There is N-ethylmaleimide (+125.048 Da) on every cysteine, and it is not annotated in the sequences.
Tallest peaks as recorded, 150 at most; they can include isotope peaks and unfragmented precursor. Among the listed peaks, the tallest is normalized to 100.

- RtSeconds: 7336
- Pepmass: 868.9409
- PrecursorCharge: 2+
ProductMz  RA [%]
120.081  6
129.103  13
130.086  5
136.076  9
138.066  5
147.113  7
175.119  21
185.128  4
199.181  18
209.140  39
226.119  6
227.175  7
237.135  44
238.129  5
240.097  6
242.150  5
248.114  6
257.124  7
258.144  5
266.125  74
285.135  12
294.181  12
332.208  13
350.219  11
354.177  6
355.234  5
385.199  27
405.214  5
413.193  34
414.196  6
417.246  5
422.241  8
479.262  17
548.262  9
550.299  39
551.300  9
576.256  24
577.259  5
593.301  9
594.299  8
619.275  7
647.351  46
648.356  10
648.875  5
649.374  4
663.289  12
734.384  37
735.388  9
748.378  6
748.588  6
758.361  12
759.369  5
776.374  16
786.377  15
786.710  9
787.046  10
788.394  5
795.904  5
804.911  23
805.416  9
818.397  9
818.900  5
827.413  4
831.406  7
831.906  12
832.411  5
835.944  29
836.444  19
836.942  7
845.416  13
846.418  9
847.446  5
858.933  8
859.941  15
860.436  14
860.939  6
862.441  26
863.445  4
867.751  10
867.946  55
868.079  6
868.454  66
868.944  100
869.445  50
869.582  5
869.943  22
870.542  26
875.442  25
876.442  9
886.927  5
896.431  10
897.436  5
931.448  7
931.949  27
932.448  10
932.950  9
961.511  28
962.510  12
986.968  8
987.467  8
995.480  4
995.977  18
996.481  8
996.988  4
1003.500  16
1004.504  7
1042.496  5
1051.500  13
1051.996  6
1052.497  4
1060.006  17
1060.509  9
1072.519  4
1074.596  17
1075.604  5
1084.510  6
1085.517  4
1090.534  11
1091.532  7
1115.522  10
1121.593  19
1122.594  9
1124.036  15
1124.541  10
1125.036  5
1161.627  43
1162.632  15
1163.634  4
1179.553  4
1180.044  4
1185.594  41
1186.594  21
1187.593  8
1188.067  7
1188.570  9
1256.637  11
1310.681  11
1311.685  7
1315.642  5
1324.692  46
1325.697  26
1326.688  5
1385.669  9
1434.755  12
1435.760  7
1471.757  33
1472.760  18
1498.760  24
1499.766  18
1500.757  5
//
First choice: AGHFYSLVQSPQQFK
Confidence: high
Formula: C81H117N21O22
Calculated mass: 1735.8682 Da
Mass error: -0.6 ppm
Intensity explained: 52%
Bond coverage: 13 of 14
Protein: Aspartyl-tRNA synthetase, mitochondrial, isoform D (AspRS-m, M9PDL2)
Residues: 645-659
Species: Drosophila melanogaster
Observed mass: 1735.867 Da
Ion assignments: 147.113: y1 | 294.181: y2 | 422.241: y3 | 550.299: y4 | 647.351: y5 | 734.384: y6 | 862.441: y7 | 961.511: y8 | 1074.596: y9 | 1161.627: y10 | 1324.692: y11 | 1471.757: y12 | 804.911: y13(2+) | 266.125: b3 | 413.193: b4 | 576.256: b5 | 663.289: b6 | 776.374: b7 | 875.442: b8 | 1003.500: b9 | 1090.534: b10 | 1315.642: b12 | 129.103: y1-H2O | 130.086: y1-NH3 | 405.214: y3-NH3 | 845.416: y7-NH3 | 248.114: b3-H2O | 758.361: b7-H2O | 1072.519: b10-H2O | 238.129: a3 | 385.199: a4 | 548.262: a5 | 748.378: a7 | 847.446: a8 | 859.941: precursor-H2O(2+) | 868.944: precursor(2+) | 226.119: internal PQ | 257.124: internal QQ | 285.135: internal HF | 354.177: internal PQQ | 120.081: imm(F) | 136.076: imm(Y) | 414.196: b4 isotope | 551.300: y4 isotope | 577.259: b5 isotope | 648.356: y5 isotope | 735.388: y6 isotope | 759.369: b7-H2O isotope | 805.416: y13(2+) isotope | 846.418: y7-NH3 isotope | 860.436: precursor-H2O(2+) isotope | 860.939: precursor-H2O(2+) 2nd isotope | 863.445: y7 isotope | 869.445: precursor(2+) isotope | 869.943: precursor(2+) 2nd isotope | 876.442: b8 isotope | 962.510: y8 isotope | 1004.504: b9 isotope | 1075.604: y9 isotope | 1091.532: b10 isotope | 1162.632: y10 isotope | 1163.634: y10 2nd isotope | 1325.697: y11 isotope | 1472.760: y12 isotope

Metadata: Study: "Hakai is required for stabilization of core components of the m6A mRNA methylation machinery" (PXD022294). The sample material stems from Drosophila melanogaster. Conditions of this sample: strain: S2R+; material: cells; genotype: control knockdown (lacZ dsRNA). Cleavage enzyme: trypsin. The instrument was Q Exactive Plus, and the fragmentation method was HCD.